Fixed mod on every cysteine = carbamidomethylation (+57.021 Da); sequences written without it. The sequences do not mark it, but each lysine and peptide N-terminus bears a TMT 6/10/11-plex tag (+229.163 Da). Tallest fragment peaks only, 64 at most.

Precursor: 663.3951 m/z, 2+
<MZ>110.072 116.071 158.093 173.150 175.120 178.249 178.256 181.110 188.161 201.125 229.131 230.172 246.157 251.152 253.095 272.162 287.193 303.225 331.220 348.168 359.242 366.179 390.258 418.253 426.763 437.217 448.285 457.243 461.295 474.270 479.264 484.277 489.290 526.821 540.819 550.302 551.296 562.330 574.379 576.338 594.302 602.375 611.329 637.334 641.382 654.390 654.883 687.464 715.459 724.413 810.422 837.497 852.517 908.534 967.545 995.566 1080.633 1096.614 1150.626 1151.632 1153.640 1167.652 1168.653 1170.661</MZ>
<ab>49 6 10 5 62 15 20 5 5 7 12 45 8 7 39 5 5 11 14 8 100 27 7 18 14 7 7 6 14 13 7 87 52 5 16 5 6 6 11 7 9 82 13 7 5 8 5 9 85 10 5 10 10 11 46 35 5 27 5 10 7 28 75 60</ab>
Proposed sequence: TSALLHDIAR (confidence 99%)
Elemental formula: C55[13C]4H101N16[15N]O17; Precursor error: +6.8 ppm; Cleavages seen: 9 of 9; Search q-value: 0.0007; Observed mass: 1324.776 Da; Order taken from the database: none
Fragment matches: Imm-H (110.072) | y1-NH3 (158.093) | y1 (175.120) | y2-NH3 (229.131) | tag ion (230.172) | y2 (246.157) | int LH (251.152) | int HD (253.095) | int SAL (272.162) | a1 (303.225) | b1 (331.220) | y3 (359.242) | int LHD (366.179) | a2 (390.258) | b2 (418.253) | b6++ (426.763) | int HDIA (437.217) | y4-NH3 (457.243) | a3 (461.295) | y4 (474.270) | int LLHD (479.264) | b7++ (484.277) | b3 (489.290) | b8++ (540.819) | a4 (574.379) | b9++ (576.338) | y5-NH3 (594.302) | b4 (602.375) | y5 (611.329) | precursor-H2O++ (654.390) | precursor-NH3++ (654.883) | a5 (687.464) | b5 (715.459) | y6 (724.413) | y7 (837.497) | b6 (852.517) | y8 (908.534) | b7 (967.545) | y9 (995.566) | b8 (1080.633)

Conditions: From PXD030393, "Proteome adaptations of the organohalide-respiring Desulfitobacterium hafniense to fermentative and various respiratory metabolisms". The analysed material came from Desulfitobacterium hafniense DCB-2. Conditions of this sample: strain: DCB-2; material: cells; extract: OFF-Gel peptide fraction; fraction: 10. Digestion protease: trypsin. Spectra were recorded on Orbitrap Fusion Lumos using HCD fragmentation.